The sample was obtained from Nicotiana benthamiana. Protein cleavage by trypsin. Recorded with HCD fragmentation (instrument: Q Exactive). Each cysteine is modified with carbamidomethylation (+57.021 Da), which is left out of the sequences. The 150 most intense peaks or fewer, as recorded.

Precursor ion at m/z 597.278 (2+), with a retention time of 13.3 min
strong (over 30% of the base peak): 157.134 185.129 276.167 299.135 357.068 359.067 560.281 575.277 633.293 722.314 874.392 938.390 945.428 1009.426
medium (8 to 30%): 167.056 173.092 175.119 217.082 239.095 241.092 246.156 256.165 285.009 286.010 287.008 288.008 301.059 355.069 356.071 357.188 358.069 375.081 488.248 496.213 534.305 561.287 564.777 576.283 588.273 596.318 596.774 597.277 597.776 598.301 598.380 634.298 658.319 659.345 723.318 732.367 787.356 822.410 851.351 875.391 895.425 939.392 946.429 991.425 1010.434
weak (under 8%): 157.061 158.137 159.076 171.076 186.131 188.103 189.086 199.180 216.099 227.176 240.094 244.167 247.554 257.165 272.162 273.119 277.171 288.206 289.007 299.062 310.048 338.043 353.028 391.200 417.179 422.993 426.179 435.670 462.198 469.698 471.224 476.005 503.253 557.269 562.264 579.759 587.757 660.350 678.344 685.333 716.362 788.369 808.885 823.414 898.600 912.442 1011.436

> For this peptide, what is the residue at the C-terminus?
The residue is arginine (R).

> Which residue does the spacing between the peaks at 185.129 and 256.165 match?
Gap of 71.036 observed, consistent with residue mass 71.037 for alanine (A).

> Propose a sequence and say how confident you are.
ALASEM[Oxidation]SPDTR (confident, 99%)

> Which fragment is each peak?
* 185.129 = b2
* 157.134 = a2
* 276.167 = y2
* 1009.426 = y9
* 938.390 = y8
* 722.314 = y6
* 945.428 = y9-64
* 575.277 = y5
* 874.392 = y8-64
* 939.392 = y8 13C
* 175.119 = y1
* 851.351 = y7
* 1010.434 = y9 13C
* 488.248 = y4
* 597.277 = precursor^2+
* 256.165 = b3
* 787.356 = y7-64
* 658.319 = y6-64
* 946.429 = y9-64 13C
* 496.213 = y9-18^2+
* 217.082 = SE internal
* 723.318 = y6 13C
* 576.283 = y5 13C
* 875.391 = y8-64 13C
* 597.776 = precursor^2+ 13C
* 588.273 = precursor-18^2+
* 991.425 = y9-18
* 277.171 = y2 13C
* 159.076 = AS internal
* 1011.436 = y9 13C2
* 557.269 = y5-18
* 417.179 = y7-18^2+
* 426.179 = y7^2+
* 471.224 = y4-17
* 186.131 = b2 13C
* 158.137 = a2 13C
* 469.698 = y8^2+
* 272.162 = LAS internal
* 189.086 = SE-28 internal

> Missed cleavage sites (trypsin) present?
It has none.

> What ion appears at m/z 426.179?
The ion observed at m/z 426.179 is y7^2+. It represents the last 7 residues (EMSPDTR), charge 2+.